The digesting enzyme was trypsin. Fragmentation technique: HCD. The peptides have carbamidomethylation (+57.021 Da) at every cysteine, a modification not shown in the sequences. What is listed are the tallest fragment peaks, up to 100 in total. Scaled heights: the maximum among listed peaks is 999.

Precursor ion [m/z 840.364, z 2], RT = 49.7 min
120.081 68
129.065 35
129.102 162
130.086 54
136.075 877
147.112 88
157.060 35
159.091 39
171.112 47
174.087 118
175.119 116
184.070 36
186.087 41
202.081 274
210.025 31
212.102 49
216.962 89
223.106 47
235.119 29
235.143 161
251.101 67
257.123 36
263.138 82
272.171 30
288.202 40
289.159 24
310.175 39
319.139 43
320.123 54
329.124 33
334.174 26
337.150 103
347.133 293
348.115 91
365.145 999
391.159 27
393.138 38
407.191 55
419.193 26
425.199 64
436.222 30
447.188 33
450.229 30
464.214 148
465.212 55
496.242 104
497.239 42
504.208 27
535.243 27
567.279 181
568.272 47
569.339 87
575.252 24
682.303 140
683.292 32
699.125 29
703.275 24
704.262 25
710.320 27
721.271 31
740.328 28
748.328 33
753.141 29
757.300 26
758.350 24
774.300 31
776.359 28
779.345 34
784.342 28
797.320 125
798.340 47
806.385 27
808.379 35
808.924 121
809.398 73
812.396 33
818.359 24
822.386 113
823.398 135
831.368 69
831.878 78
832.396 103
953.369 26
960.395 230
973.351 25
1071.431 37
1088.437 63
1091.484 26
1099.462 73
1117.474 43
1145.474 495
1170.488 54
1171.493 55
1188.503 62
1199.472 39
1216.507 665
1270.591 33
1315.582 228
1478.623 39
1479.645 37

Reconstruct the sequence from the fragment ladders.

The precursor has m/z 840.364 and charge 2+, which gives a neutral mass of 1678.713 Da.

y series | from C-terminus | start H2O + H+ (19.018):
y1 147.112: +128.094 = K
y2 310.175: +163.063 = Y
y3 425.199: +115.024 = a mass that would fit D
y4 496.242: +71.043 = A
y5 567.279: +71.037 = A
y6 682.303: +115.024 = D
y7 797.320: +115.017 = D
y8 960.395: +163.075 = Y
y9 1088.437: +128.042 = Q
y10 1145.474: +57.037 = G
y11 1216.507: +71.033 = A
y12 1315.582: +99.075 = V
Last y -> MH+ (whole peptide): 364.14 = a gap (residues unknown)

b series, read from the N-terminus, starting from a proton (1.007):
b2 202.081: +201.074 = a gap consistent with N + S
b3 365.145: +163.064 = Y
b4 464.214: +99.069 = V
b5 535.243: +71.029 = A

Result: {201.074}YVAGQYDDAA{115.024}YK, incomplete where a mass is shown.

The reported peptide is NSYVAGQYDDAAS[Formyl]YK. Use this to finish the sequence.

201.074 = NS (calculated 201.075)
115.024 = S[Formyl] (calculated 115.027)
Peptide mass: 1678.711 Da (calculated).

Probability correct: 0.90
Peaks accounted for: internal AG 129.065, y1-H2O 129.102, y1-NH3 130.086, Y immonium 136.075, y1 147.112, internal VA 171.112, a2 174.087, b2-H2O 184.070, internal GQ 186.087, b2 202.081, internal SY-CO 223.106, internal YV-CO 235.143, internal SY 251.101, internal AGQ 257.123, internal YV 263.138, y2 310.175, internal YVA 334.174, a3 337.150, b3-H2O 347.133, b3-NH3 348.115, b3 365.145, y3-H2O 407.191, y3 425.199, b4-NH3 447.188, b4 464.214, y4 496.242, b5 535.243, y5 567.279, b6-NH3 575.252, y6 682.303, y7 797.320, p-H2O 2+ 831.368, y8 960.395, y9-NH3 1071.431, y9 1088.437, y10 1145.474, y11-NH3 1199.472, y11 1216.507, y12 1315.582, y13 1478.623